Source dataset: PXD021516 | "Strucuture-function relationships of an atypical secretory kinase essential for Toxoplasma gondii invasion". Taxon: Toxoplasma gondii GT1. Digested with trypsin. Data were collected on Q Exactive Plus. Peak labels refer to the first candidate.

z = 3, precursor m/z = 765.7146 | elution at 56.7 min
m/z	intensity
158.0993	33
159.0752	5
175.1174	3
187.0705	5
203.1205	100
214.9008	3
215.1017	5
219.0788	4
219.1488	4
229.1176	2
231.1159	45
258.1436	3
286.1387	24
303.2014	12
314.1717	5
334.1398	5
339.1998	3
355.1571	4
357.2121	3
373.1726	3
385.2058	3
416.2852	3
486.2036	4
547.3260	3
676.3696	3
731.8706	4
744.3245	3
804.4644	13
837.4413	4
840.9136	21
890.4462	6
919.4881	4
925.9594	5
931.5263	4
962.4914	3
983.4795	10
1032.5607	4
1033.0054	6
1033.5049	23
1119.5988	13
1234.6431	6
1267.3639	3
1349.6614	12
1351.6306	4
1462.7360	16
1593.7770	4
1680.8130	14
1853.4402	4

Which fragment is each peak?
303.20 is y3, 416.29 is y4, 547.33 is y5, 676.37 is y6, 804.46 is y7, 919.49 is y8, 1032.56 is y9, 1119.60 is y10, 1234.64 is y11, 1349.66 is y12, 1462.74 is y13, 731.87 is y13++, 1593.78 is y14, 1680.81 is y15, 840.91 is y15++, 890.45 is y16++, 925.96 is y17++, 983.48 is y18++, 1033.01 is y19++, 231.12 is b2, 203.12 is a2, 159.08 is internal DA-CO, 187.07 is internal DA, 215.10 is internal VD, 219.08 is internal SM, 229.12 is internal LD, 258.14 is internal KE, 286.14 is internal VDA, 314.17 is internal VVD, 355.16 is internal DKE-H2O, 357.21 is internal LDK, 373.17 is internal DKE, 385.21 is internal VVDA

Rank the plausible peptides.
MVVDAVSMLDDSLDKEMIGVK
Est. probability: 99%

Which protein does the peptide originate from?
T-complex protein 1 subunit eta (TGGT1_297500, S7UKY6), residues 180 to 200.